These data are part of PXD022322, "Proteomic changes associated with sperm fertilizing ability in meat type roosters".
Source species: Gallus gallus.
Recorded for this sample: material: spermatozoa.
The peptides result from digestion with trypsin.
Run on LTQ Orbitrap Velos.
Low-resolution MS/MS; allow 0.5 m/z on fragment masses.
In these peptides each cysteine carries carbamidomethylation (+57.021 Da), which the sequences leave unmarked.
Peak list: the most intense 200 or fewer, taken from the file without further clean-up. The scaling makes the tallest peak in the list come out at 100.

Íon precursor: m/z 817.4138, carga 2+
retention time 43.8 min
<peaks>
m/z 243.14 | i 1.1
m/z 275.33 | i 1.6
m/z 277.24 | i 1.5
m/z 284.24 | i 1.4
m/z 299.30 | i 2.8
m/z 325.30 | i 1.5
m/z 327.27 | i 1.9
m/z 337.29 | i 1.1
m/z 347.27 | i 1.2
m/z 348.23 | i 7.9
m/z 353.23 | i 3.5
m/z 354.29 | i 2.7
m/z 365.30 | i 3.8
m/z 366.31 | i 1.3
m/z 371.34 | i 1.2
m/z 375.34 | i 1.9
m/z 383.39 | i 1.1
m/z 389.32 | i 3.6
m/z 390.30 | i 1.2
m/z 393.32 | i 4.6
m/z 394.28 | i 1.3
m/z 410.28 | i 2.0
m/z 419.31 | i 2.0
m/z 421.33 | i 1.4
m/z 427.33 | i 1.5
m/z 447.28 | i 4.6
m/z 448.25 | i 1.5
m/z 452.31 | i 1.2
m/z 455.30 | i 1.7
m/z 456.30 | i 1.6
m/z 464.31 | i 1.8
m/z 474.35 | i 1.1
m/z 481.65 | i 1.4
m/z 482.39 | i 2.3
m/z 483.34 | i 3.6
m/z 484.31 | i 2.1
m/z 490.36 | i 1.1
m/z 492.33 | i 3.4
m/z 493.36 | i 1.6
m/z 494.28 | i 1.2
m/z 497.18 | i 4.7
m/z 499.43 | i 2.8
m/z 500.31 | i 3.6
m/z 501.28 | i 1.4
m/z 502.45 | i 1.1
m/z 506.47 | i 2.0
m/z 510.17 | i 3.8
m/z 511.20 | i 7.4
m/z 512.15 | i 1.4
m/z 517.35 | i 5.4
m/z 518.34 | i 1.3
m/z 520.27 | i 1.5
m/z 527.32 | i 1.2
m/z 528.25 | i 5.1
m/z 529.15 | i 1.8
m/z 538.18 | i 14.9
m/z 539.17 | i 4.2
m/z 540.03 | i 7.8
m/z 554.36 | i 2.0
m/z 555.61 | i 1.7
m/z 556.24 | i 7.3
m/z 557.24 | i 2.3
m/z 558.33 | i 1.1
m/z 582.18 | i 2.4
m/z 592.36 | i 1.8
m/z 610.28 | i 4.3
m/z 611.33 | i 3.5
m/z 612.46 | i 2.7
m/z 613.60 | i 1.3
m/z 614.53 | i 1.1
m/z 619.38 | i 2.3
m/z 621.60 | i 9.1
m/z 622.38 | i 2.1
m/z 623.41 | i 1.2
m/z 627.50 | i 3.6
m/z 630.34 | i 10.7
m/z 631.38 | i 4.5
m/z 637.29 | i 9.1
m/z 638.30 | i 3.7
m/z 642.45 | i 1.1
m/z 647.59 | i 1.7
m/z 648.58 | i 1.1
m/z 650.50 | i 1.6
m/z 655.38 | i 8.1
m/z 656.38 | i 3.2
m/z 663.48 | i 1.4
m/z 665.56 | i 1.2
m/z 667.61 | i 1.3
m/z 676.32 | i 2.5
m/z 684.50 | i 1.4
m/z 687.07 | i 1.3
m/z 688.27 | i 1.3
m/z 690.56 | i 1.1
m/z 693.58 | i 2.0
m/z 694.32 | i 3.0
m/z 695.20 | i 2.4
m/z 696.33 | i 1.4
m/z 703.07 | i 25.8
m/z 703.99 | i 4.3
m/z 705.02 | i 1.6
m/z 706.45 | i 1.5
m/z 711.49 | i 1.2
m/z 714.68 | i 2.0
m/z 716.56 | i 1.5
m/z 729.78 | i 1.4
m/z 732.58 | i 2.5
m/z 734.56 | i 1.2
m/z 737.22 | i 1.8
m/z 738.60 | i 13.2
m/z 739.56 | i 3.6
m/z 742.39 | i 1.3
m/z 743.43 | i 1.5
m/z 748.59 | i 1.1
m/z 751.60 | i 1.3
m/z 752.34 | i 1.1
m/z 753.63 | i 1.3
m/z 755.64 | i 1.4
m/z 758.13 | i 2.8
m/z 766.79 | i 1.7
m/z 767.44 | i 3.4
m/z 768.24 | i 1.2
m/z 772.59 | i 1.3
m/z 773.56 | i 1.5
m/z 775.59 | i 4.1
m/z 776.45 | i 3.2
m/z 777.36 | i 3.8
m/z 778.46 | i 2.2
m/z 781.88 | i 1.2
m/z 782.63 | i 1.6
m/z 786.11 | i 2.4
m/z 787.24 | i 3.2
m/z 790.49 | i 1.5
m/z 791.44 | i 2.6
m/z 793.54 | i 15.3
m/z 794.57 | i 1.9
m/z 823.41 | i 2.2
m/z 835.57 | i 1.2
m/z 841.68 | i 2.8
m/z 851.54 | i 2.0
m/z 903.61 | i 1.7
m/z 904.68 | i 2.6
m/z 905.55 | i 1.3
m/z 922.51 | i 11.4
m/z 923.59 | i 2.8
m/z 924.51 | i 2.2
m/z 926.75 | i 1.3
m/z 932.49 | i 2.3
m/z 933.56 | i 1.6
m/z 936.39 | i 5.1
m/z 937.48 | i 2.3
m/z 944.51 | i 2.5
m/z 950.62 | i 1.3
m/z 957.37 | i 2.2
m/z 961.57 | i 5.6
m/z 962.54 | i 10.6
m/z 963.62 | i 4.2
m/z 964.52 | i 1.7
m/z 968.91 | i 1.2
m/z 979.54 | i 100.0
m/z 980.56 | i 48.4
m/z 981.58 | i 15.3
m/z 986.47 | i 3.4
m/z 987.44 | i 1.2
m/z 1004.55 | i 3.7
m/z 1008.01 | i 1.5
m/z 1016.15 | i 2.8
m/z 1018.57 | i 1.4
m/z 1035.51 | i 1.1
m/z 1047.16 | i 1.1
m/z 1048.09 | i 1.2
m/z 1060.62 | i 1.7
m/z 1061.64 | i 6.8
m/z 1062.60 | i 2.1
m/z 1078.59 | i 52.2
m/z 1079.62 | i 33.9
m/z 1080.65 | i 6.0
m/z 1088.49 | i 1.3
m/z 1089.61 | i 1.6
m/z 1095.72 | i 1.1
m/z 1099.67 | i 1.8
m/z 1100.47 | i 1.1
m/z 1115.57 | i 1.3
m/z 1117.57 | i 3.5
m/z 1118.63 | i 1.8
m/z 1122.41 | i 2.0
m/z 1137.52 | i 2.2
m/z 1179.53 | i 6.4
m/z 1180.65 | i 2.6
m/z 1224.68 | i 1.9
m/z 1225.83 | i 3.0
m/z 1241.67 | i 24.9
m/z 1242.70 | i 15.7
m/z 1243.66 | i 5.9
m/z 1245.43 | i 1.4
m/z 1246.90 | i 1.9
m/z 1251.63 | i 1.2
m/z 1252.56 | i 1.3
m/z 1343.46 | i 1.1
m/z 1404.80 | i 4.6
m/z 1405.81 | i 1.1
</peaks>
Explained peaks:
* 389.32 = y3
* 390.30 = y3 M+1
* 393.32 = b4
* 394.28 = b4 M+1
* 500.31 = y4-NH3
* 501.28 = y4-NH3 M+1
* 517.35 = y4
* 518.34 = y4 M+1
* 528.25 = a5
* 538.18 = b5-H2O
* 539.17 = b5-H2O M+1
* 556.24 = b5
* 557.24 = b5 M+1
* 621.60 = y10^2
* 630.34 = y5
* 631.38 = y5 M+1
* 637.29 = b6-H2O
* 655.38 = b6
* 656.38 = b6 M+1
* 694.32 = b7-H2O
* 703.07 = y11^2
* 738.60 = y12^2
* 793.54 = y6
* 794.57 = y6 M+1
* 823.41 = b8-H2O
* 922.51 = y7
* 923.59 = y7 M+1
* 961.57 = y8-H2O
* 962.54 = y8-NH3
* 963.62 = y8-NH3 M+1
* 979.54 = y8
* 980.56 = y8 M+1
* 986.47 = b9-H2O
* 987.44 = b9-H2O M+1
* 1004.55 = b9
* 1061.64 = y9-NH3
* 1062.60 = y9-NH3 M+1
* 1078.59 = y9
* 1079.62 = y9 M+1
* 1117.57 = b10
* 1118.63 = b10 M+1
* 1241.67 = y10
* 1242.70 = y10 M+1
* 1404.80 = y11
* 1405.81 = y11 M+1
Likeliest peptide: TGAYYVGEYLQNKK
Est. probability: 99%
Modified residues: none
Theoretical neutral mass: 1632.8148 Da
Error: -1.1 ppm
Organism: Gallus gallus